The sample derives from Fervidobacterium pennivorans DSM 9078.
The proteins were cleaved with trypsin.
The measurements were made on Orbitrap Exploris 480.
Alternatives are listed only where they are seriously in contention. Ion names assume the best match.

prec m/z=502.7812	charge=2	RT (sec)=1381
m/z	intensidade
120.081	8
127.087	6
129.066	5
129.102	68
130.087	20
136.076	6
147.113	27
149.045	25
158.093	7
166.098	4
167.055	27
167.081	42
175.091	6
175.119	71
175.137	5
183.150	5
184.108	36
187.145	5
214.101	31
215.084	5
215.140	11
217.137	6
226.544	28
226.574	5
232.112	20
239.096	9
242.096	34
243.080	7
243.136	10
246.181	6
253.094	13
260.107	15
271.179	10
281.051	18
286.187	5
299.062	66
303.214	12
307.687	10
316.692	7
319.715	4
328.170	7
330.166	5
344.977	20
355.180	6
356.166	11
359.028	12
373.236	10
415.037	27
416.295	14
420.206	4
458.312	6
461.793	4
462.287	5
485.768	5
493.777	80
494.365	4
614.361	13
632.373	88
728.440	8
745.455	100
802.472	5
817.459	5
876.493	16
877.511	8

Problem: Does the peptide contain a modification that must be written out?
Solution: No modifications to list.

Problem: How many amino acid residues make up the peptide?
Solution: Length: 8 residues.

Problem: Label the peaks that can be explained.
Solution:
* 158.093 = y1-NH3
* 175.119 = y1
* 215.140 = int. IE-CO
* 232.112 = a2
* 242.096 = b2-H2O
* 243.080 = b2-NH3
* 243.136 = int. IE
* 260.107 = b2
* 286.187 = y2-NH3
* 303.214 = y2
* 307.687 = y5-H2O 2+
* 316.692 = y5 2+
* 330.166 = int. IES
* 355.180 = b3-H2O
* 356.166 = b3-NH3
* 373.236 = y6 2+
* 416.295 = y3
* 493.777 = parent-H2O 2+
* 614.361 = y5-H2O
* 632.373 = y5
* 728.440 = y6-NH3
* 745.455 = y6
* 876.493 = y7

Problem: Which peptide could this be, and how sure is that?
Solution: QMIESLKR
Estimated confidence: 0.99
Other possibilities: none found

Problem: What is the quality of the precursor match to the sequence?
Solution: The computed m/z is 502.7815; the error is therefore -0.6 ppm.

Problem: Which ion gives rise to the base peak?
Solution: The ion y6 accounts for m/z 745.455: the last 6 residues (IESLKR), charge 1+.